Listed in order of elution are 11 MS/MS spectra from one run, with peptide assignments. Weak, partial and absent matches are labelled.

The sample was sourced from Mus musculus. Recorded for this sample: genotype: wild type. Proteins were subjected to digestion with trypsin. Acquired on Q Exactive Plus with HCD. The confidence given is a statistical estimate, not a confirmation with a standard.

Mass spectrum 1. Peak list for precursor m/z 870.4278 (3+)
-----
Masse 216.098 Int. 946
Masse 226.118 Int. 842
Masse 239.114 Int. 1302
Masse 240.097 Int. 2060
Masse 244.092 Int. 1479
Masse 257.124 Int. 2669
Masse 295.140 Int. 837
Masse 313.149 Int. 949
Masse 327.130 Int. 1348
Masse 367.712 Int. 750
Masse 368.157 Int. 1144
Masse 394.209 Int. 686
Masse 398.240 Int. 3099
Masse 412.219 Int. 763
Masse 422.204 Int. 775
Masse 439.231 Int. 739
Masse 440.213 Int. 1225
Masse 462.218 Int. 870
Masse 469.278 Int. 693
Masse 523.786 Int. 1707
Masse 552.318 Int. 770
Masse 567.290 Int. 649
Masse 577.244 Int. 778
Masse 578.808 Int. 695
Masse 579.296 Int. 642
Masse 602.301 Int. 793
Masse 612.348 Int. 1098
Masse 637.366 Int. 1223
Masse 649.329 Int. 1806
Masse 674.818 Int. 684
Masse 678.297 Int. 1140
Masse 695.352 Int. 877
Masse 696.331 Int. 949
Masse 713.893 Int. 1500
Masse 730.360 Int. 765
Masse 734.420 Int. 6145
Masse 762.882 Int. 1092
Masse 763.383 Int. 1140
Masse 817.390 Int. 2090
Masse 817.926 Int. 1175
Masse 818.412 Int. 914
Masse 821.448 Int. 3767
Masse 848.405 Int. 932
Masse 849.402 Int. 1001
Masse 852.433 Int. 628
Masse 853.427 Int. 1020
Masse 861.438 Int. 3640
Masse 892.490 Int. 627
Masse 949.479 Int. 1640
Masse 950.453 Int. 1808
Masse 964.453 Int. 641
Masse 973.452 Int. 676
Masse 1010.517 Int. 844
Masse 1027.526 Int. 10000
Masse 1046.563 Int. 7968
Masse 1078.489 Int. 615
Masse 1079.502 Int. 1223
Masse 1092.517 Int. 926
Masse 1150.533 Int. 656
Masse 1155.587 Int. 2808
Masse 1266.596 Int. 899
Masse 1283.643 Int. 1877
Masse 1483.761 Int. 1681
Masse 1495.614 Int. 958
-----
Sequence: GGTPPQQ(deam)QQQQQQQPGASPPAAPGPK
Assignment confidence: 15%
Next best: GGTPPQQQ(deam)QQQQQQPGASPPAAPGPK, 15%; GGTPPQQQQ(deam)QQQQQPGASPPAAPGPK, 10%; GGTPPQ(deam)QQQQQQQQPGASPPAAPGPK, 10%
Peak assignments, assuming the first: 398.240 y4+; 469.278 y5+; 637.366 y7+; 734.420 y8+; 367.712 y8++; 821.448 y9+; 892.490 y10+; 1046.563 y12+; 523.786 y12++; 216.098 b3+; 313.149 b4+; 578.808 y13-H2O++; 579.296 y13-NH3++; 295.140 b4-H2O+; 226.118 int(PQ); 257.124 int(QQ); 394.209 int(PAAPG)

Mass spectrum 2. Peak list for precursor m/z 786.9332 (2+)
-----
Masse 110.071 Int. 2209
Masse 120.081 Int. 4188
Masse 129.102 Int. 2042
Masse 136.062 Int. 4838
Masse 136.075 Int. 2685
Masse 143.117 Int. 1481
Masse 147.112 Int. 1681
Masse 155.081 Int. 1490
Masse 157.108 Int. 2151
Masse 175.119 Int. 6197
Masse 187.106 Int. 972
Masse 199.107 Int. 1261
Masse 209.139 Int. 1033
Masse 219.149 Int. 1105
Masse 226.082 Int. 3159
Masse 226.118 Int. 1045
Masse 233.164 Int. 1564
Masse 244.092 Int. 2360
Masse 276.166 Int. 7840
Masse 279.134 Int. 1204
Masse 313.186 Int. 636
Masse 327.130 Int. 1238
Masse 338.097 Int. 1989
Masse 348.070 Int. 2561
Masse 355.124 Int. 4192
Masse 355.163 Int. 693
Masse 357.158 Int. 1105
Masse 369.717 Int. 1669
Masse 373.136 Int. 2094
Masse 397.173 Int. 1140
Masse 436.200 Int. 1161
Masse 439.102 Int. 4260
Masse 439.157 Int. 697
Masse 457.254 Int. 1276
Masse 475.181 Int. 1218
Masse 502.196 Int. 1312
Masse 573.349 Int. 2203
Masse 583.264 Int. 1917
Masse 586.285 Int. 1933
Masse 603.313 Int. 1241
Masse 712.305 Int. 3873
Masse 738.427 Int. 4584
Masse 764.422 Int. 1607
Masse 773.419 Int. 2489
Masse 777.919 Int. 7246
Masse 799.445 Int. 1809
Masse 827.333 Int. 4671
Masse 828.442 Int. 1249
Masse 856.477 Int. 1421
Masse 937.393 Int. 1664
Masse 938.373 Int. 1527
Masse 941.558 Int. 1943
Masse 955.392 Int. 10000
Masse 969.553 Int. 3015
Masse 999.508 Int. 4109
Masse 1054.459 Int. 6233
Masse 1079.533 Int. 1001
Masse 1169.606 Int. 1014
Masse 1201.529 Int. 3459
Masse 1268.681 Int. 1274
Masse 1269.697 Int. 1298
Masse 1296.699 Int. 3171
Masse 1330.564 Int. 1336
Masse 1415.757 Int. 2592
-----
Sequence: RFVAVPEGIPTETR picked at isotope +1
Assignment confidence: 99%
Next best: none
Peak assignments: 175.119 y1+; 276.166 y2+; 603.313 y5+; 773.419 y7+; 999.508 y9+; 1169.606 y11+; 1268.681 y12+; 1415.757 y13+; 573.349 b5+; 799.445 b7+; 856.477 b8+; 969.553 b9+; 1296.699 b12+; 157.108 y1-H2O+; 586.285 y5-NH3+; 457.254 b4-NH3+; 941.558 a9+; 777.919 p-NH3++; 120.081 imm(F)

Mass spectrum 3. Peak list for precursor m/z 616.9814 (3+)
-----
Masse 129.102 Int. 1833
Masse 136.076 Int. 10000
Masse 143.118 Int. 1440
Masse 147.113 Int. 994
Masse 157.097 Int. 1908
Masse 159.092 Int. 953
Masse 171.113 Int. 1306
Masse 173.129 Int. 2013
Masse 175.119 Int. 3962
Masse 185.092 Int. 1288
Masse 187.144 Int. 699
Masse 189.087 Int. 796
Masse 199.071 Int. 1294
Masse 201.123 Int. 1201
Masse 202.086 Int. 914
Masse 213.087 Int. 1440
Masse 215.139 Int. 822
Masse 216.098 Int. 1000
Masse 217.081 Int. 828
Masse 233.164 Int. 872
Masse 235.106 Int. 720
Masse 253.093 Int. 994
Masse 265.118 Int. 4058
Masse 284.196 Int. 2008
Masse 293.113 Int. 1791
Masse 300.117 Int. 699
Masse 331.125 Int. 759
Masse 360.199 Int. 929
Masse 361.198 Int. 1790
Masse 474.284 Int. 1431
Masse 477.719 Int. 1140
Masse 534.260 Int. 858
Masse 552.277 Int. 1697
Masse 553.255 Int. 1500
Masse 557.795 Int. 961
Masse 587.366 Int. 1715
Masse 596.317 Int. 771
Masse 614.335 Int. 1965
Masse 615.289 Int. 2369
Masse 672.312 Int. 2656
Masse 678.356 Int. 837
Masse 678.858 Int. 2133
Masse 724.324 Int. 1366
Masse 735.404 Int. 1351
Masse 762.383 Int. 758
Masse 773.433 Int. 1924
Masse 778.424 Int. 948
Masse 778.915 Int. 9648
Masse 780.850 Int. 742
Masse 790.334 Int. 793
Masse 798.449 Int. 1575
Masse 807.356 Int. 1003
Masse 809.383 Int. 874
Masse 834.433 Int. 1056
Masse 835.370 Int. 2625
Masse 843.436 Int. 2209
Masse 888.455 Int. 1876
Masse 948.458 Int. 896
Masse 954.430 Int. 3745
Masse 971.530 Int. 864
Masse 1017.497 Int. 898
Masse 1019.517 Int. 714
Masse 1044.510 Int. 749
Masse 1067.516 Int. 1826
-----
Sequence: YESLELC(cam)RPVLQ(deam)QGR
Assignment confidence: 90%
Next best: none
Error: +1.3 ppm
Peak assignments: 175.119 y1+; 360.199 y3+; 798.449 y7+; 557.795 y9++; 614.335 y10++; 678.858 y11++; 735.404 y12++; 778.915 y13++; 843.436 y14++; 293.113 b2+; 834.433 y14-H2O++; 265.118 a2+; 136.076 imm(Y)

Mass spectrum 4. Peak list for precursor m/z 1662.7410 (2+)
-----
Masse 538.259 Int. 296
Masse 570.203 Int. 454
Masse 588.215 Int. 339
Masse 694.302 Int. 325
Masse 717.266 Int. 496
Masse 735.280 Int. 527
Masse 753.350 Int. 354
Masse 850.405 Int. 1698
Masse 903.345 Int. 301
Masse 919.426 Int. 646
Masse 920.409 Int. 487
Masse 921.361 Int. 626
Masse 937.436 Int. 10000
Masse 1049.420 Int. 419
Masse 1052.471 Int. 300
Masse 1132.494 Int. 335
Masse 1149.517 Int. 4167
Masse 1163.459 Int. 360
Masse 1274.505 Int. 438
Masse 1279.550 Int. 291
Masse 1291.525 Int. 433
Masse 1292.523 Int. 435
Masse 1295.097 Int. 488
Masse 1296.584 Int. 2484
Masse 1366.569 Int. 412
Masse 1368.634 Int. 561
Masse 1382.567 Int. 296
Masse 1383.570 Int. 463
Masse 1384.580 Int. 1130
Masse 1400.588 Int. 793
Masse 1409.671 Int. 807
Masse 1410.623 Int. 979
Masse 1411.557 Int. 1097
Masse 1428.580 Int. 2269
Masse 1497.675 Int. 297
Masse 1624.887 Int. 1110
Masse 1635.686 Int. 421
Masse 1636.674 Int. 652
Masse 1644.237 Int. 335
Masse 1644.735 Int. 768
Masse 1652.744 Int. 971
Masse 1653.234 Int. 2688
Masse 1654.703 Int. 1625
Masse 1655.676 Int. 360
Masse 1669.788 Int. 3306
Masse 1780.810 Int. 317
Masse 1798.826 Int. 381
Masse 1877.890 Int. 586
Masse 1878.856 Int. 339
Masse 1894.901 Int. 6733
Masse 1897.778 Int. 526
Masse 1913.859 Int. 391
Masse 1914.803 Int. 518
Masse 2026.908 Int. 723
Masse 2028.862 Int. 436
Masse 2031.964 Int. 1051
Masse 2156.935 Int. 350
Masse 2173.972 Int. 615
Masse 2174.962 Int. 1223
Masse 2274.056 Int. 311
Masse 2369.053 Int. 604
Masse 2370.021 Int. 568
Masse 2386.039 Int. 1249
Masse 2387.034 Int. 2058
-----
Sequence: EAEEEFWQNQHPQPYIFPDSPGGTSFER picked at isotope +2
Assignment confidence: 95%
Next best: none
Peak assignments: 538.259 y4+; 753.350 y7+; 850.405 y8+; 937.436 y9+; 1052.471 y10+; 1149.517 y11+; 1296.584 y12+; 1409.671 y13+; 1669.788 y15+; 1894.901 y17+; 2031.964 y18+; 2274.056 y20+; 588.215 b5+; 735.280 b6+; 921.361 b7+; 1049.420 b8+; 1163.459 b9+; 1291.525 b10+; 1428.580 b11+; 2026.908 b16+; 2173.972 b17+; 2386.039 b19+; 919.426 y9-H2O+; 920.409 y9-NH3+; 1132.494 y11-NH3+; 1279.550 y12-NH3+; 1780.810 y16-NH3+; 1877.890 y17-NH3+; 570.203 b5-H2O+; 717.266 b6-H2O+; 903.345 b7-H2O+; 1274.505 b10-NH3+; 1411.557 b11-NH3+; 1635.686 b13-H2O+; 1636.674 b13-NH3+; 2156.935 b17-NH3+; 1400.588 a11+; 1652.744 p-H2O++; 1653.234 p-NH3++; 1292.523 b10+ M+1; 2174.962 b17+ M+1; 2387.034 b19+ M+1

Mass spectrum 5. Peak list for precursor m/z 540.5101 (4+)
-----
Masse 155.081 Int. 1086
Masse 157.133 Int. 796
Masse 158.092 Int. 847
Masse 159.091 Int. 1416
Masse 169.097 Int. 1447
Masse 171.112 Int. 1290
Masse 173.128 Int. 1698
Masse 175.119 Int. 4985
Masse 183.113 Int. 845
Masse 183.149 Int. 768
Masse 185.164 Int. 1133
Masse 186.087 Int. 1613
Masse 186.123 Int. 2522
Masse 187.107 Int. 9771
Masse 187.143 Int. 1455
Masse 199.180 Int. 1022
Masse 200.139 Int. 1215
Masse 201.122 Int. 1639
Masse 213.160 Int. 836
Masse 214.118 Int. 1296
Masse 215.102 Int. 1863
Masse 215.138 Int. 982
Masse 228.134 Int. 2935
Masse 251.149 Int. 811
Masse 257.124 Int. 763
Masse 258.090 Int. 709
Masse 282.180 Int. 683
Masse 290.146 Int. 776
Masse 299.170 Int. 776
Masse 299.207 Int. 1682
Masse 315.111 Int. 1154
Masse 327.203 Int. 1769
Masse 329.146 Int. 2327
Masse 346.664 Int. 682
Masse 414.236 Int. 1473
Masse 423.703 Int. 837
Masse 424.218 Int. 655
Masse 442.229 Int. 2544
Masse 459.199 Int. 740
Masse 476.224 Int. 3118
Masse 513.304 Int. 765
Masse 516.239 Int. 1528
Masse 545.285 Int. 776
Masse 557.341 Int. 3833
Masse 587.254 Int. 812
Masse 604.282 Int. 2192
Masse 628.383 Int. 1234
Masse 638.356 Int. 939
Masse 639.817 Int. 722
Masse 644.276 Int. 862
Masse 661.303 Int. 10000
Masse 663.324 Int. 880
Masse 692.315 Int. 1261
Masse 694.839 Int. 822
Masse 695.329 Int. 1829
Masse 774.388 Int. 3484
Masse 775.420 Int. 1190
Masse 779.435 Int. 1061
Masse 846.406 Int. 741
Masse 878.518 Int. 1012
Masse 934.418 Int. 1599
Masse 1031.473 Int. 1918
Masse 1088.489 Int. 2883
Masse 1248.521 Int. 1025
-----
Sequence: DVGGIVLANAC(cam)GPC(cam)IGQWDR picked at isotope +1
Assignment confidence: 95%
Next best: none
Peak assignments: 175.119 y1+; 290.146 y2+; 476.224 y3+; 604.282 y4+; 661.303 y5+; 774.388 y6+; 934.418 y7+; 1031.473 y8+; 516.239 y8++; 1088.489 y9+; 1248.521 y10+; 215.102 b2+; 329.146 b4+; 442.229 b5+; 158.092 y1-NH3+; 459.199 y3-NH3+; 587.254 y4-NH3+; 644.276 y5-NH3+; 424.218 b5-H2O+; 187.107 a2+; 414.236 a5+; 155.081 int(GP); 171.112 int(GI); 185.164 int(IV-CO); 186.087 int(AN); 213.160 int(IV); 214.118 int(VGG); 228.134 int(GGI); 257.124 int(ANA); 258.090 int(PC(cam)); 299.170 int(LAN); 315.111 int(C(cam)GP); 327.203 int(VGGI); 159.091 imm(W)

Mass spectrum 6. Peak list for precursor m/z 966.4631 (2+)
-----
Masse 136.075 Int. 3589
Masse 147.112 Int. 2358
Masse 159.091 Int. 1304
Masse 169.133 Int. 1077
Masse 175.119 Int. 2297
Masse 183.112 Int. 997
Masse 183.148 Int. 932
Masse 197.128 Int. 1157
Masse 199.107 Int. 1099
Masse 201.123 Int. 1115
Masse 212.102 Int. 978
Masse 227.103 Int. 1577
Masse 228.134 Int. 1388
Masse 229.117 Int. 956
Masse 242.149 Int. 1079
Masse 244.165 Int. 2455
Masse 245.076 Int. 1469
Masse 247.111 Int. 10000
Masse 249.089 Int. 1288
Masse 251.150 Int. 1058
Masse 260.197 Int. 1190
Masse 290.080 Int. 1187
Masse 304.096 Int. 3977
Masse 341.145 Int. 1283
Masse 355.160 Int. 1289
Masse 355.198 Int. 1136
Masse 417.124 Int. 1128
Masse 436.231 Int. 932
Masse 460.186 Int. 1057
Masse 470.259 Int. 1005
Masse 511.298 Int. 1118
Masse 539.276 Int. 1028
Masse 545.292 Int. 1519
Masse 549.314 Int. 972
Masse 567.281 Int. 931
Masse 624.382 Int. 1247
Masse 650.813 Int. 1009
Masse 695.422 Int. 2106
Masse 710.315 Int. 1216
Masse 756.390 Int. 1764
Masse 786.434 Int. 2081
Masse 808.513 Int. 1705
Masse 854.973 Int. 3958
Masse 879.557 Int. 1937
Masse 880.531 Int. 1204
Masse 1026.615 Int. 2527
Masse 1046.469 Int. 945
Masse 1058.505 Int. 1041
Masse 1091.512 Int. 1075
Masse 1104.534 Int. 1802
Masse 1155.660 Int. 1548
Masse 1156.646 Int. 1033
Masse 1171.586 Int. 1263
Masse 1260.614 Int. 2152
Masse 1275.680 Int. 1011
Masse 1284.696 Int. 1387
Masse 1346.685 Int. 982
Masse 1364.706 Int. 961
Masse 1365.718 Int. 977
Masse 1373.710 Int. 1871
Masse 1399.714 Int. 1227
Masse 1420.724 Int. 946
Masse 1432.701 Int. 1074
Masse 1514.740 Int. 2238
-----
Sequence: DGMLDDEEFALANHLIK picked at isotope +1
Assignment confidence: 99%
Next best: none
Peak assignments: 147.112 y1+; 260.197 y2+; 624.382 y5+; 695.422 y6+; 808.513 y7+; 879.557 y8+; 1026.615 y9+; 1155.660 y10+; 1284.696 y11+; 1399.714 y12+; 1514.740 y13+; 304.096 b3+; 436.231 int(LANH)

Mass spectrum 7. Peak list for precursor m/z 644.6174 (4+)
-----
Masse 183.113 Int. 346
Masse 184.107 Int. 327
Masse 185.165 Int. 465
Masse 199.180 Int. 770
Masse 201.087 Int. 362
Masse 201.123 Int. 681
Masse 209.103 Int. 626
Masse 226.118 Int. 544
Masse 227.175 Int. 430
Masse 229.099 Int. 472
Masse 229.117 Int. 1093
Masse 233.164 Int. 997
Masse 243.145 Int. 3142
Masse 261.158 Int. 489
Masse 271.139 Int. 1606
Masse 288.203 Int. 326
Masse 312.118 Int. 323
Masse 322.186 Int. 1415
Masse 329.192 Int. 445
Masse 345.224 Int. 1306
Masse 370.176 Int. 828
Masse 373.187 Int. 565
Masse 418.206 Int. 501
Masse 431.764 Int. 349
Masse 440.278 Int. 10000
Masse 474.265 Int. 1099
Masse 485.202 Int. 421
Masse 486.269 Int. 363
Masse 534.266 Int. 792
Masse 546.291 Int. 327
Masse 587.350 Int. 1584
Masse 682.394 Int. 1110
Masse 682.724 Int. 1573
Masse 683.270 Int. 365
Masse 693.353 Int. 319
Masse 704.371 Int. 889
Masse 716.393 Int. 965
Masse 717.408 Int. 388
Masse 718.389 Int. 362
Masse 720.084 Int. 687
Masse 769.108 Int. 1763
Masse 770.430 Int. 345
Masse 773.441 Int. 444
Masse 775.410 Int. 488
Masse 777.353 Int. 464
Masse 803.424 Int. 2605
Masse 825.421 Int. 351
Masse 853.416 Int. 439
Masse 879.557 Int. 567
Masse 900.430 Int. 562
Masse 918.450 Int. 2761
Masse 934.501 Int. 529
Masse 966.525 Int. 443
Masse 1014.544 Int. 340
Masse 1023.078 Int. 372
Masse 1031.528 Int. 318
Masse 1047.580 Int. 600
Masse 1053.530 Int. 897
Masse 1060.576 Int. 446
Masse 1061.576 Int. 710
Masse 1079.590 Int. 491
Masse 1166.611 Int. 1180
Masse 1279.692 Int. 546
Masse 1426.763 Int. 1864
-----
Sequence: (cam)-NVFIIGATNRPDIIDPAILRPGR
Assignment confidence: 35%
Next best: none
Peak assignments: 329.192 y3+; 879.557 y8+; 440.278 y8++; 1023.078 y19++; 682.394 y19+++; 720.084 y20+++; 769.108 y21+++; 271.139 b2+; 418.206 b3+; 431.764 y8-NH3++; 243.145 a2+; 682.724 y19+++ M+1

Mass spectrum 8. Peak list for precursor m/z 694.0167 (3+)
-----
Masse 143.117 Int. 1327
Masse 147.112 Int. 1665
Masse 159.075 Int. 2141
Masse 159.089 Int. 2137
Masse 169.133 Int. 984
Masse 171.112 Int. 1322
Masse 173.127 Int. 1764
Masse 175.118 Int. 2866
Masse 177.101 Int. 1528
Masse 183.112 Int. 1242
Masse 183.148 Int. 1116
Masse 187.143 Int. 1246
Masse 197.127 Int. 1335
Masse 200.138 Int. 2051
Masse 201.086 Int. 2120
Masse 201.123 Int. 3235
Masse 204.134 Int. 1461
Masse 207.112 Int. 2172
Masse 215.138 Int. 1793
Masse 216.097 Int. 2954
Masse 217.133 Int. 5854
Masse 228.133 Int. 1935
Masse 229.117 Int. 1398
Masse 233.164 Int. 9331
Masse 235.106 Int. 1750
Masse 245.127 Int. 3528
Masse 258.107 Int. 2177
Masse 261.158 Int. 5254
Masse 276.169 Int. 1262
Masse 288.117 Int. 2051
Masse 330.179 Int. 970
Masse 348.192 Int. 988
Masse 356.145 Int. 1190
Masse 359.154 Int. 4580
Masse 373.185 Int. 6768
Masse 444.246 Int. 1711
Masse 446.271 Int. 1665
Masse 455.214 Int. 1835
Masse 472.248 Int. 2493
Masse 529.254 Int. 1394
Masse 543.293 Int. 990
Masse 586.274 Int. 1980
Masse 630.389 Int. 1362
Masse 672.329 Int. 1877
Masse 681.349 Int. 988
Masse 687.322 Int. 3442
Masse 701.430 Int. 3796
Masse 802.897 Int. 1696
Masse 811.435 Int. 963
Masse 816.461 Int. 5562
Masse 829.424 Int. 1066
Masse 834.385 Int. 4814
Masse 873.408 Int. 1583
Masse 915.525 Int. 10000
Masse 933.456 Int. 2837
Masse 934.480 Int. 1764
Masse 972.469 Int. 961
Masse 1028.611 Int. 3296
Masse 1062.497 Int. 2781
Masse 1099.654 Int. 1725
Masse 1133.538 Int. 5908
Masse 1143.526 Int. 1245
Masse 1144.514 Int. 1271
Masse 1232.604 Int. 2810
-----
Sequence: FLSQPFQVAEVFTGH(cam)MGK
Assignment confidence: 65%
Next best: FLSQPFQVAEVFTGHM(cam)GK, 5%
Peak assignments, assuming the first: 147.112 y1+; 204.134 y2+; 529.254 y4+; 586.274 y5+; 687.322 y6+; 834.385 y7+; 933.456 y8+; 1062.497 y9+; 1133.538 y10+; 1232.604 y11+; 802.897 y14++; 261.158 b2+; 348.192 b3+; 672.329 y12-NH3++; 330.179 b3-H2O+; 233.164 a2+; 373.185 int(QPF); 543.293 int(PFQVA)

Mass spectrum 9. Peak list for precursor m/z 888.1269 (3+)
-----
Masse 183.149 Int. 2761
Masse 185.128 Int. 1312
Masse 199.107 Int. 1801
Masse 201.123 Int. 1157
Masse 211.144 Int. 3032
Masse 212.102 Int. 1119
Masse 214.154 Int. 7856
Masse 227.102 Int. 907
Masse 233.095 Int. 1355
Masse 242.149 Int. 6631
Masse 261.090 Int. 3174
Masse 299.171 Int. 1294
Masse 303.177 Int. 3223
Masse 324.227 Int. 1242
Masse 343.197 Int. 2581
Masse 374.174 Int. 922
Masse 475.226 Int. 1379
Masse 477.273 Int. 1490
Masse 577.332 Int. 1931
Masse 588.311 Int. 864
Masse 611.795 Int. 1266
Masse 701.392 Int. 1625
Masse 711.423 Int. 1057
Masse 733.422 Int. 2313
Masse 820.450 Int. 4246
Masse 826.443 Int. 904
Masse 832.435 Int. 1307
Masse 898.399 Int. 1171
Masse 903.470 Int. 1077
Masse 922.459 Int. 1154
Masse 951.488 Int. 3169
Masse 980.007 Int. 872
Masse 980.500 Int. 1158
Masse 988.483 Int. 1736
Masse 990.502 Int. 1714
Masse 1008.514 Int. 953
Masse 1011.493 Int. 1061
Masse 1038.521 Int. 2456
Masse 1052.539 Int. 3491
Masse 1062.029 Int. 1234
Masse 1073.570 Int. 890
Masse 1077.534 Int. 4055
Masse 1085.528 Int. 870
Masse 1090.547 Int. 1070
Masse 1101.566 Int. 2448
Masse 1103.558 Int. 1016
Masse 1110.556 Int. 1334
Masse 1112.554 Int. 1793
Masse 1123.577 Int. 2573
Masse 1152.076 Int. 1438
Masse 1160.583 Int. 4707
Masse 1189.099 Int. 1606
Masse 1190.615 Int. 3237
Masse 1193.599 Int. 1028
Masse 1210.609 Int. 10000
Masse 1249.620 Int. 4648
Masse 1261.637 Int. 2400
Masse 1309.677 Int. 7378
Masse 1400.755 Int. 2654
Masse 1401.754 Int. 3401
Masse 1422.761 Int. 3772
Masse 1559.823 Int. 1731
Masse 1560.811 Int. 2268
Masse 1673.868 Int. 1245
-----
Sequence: (cam)-LATPTYGDLNHLVSATMSGVTTSLR
Assignment confidence: 75%
Next best: none
Peak assignments: 577.332 y5+; 733.422 y7+; 820.450 y8+; 951.488 y9+; 1052.539 y10+; 1123.577 y11+; 1210.609 y12+; 1309.677 y13+; 1422.761 y14+; 1559.823 y15+; 1673.868 y16+; 980.007 y19++; 1160.583 y22++; 242.149 b2+; 343.197 b3+; 1152.076 y22-NH3++; 1085.528 b10-H2O+; 611.795 b11-H2O++; 214.154 a2+; 199.107 int(TP); 201.123 int(VT); 233.095 int(TM); 980.500 y19++ M+1

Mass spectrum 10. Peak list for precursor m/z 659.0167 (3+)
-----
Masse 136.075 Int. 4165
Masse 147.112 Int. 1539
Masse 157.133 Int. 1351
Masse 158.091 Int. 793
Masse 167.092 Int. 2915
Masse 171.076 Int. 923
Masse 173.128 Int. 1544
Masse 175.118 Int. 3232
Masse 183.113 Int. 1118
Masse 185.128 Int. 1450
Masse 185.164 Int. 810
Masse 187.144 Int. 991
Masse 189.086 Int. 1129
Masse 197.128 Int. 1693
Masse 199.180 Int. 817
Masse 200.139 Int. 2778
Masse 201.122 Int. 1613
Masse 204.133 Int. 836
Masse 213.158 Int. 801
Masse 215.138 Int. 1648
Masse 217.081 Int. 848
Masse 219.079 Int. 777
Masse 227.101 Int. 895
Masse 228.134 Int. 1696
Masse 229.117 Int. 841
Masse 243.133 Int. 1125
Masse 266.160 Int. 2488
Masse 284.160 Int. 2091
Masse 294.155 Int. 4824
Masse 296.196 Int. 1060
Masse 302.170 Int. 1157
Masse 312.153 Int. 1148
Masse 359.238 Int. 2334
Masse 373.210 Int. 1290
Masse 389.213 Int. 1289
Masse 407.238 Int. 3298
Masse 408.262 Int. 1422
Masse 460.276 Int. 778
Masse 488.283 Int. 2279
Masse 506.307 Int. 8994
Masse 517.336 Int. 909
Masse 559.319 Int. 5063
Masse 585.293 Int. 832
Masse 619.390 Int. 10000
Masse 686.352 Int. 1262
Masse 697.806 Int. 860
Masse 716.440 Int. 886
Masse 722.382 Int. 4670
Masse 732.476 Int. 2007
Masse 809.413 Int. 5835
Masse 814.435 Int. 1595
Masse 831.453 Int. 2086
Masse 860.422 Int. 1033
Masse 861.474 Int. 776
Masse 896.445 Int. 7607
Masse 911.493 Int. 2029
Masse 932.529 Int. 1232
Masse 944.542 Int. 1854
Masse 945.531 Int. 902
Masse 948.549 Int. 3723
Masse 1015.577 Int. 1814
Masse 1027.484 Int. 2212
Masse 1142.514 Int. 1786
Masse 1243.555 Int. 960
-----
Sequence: (cam)-HVLVILTDMSSYAEALR
Assignment confidence: 40%
Next best: H(cam)VLVILTDMSSYAEALR, 30%
Peak assignments, assuming the first: 175.118 y1+; 359.238 y3+; 488.283 y4+; 559.319 y5+; 722.382 y6+; 809.413 y7+; 896.445 y8+; 1027.484 y9+; 1142.514 y10+; 1243.555 y11+; 294.155 b2+; 407.238 b3+; 506.307 b4+; 619.390 b5+; 732.476 b6+; 948.549 b8+; 158.091 y1-NH3+; 408.262 b7-H2O++; 167.092 a1+; 266.160 a2+; 157.133 int(AL-CO); 185.128 int(AL); 185.164 int(VL-CO); 187.144 int(LT-CO); 189.086 int(TD-CO); 197.128 int(LT-H2O); 213.158 int(VL); 215.138 int(LT); 217.081 int(TD); 219.079 int(MS); 136.075 imm(Y)

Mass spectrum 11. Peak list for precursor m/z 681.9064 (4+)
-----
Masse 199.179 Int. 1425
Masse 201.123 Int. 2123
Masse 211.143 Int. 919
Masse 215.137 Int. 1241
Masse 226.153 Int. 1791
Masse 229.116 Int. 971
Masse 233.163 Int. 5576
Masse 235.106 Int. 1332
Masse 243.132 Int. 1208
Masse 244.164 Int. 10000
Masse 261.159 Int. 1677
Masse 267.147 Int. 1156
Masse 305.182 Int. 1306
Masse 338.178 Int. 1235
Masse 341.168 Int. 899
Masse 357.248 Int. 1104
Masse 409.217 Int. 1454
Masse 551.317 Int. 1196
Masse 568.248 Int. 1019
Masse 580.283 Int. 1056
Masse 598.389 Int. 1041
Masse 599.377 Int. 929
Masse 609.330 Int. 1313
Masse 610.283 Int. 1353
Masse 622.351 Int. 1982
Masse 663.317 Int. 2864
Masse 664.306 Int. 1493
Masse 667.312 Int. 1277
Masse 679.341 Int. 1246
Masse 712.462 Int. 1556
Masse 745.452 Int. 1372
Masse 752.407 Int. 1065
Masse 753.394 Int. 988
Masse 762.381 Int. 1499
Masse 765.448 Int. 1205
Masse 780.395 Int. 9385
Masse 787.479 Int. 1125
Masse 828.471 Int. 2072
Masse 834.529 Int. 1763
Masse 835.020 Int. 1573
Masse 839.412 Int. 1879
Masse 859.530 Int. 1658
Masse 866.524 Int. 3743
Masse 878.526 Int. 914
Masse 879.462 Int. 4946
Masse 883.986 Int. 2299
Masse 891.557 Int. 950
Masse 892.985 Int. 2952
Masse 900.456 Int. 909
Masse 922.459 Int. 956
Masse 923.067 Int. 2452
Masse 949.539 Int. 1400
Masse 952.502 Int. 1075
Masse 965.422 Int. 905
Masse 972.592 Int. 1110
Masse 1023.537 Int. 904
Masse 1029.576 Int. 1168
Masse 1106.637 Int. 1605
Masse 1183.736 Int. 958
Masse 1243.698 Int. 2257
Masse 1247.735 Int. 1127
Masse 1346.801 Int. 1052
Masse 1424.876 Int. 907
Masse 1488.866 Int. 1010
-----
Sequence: LSHANSAVVLSAVKVLM(ox)KFLELLPK picked at isotope +1
Assignment confidence: 99%
Next best: none
Peak assignments: 244.164 y2+; 357.248 y3+; 599.377 y5+; 712.462 y6+; 859.530 y7+; 1247.735 y10+; 1346.801 y11+; 787.479 y13++; 866.524 y15++; 923.067 y16++; 972.592 y17++; 201.123 b2+; 338.178 b3+; 409.217 b4+; 610.283 b6+; 341.168 b7++; 780.395 b8+; 879.462 b9+; 622.351 b18+++; 226.153 y2-H2O+; 1183.736 y10-CH4SO+; 663.317 b7-H2O+; 664.306 b7-NH3+; 762.381 b8-H2O+; 211.143 int(LP); 215.137 int(LE-CO); 233.163 int(FL-CO); 243.132 int(LE); 261.159 int(FL)